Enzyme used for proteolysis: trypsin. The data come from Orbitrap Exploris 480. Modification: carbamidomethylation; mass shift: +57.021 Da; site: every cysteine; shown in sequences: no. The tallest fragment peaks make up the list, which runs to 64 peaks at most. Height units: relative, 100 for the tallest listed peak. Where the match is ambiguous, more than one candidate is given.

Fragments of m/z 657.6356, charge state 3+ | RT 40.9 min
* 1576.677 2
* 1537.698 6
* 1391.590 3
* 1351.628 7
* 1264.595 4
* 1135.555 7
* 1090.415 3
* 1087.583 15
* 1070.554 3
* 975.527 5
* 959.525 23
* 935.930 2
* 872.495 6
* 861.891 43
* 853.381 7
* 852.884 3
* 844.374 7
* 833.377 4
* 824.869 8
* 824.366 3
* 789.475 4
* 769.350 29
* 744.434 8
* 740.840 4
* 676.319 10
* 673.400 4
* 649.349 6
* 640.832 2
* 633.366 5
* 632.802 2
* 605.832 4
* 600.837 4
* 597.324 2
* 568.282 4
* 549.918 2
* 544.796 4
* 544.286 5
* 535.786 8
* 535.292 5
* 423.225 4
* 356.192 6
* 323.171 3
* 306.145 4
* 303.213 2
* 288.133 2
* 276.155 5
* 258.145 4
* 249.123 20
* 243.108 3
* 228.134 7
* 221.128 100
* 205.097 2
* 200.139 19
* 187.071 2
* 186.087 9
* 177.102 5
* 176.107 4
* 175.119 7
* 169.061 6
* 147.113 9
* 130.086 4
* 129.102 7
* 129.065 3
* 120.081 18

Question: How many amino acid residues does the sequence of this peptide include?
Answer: 17 amino acid residues.

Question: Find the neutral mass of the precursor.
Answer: Evaluating 3 × (m/z − 1.00728) gives 1969.885 Da.

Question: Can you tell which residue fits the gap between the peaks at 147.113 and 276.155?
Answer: The gap comes to 129.042. The residue that fits is glutamate (E), residue mass 129.043.

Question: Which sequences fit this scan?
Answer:
1. TFGQGESECGERPLFEK	0.99

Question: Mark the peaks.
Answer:
- 221.128: a2
- 861.891: y15 2+
- 769.350: y13 2+
- 249.123: b2
- 120.081: F immonium
- 676.319: y11 2+
- 147.113: y1
- 186.087: GQ internal
- 824.869: y14-NH3 2+
- 1135.555: y9
- 129.102: y1-H2O
- 1351.628: y11
- 853.381: y15-NH3 2+
- 1537.698: y13
- 169.061: GE-H2O internal
- 975.527: y8
- 177.102: FG-CO internal
- 633.366: y5
- 276.155: y2
- 258.145: y2-H2O
- 130.086: y1-NH3
- 568.282: y9 2+
- 423.225: y3
- 1264.595: y10
- 740.840: y12 2+
- 833.377: y14 2+
- 306.145: b3
- 243.108: GQG internal
- 852.884: y15-H2O 2+
- 288.133: b3-H2O
- 632.802: y10 2+
- 205.097: FG internal
- 187.071: GE internal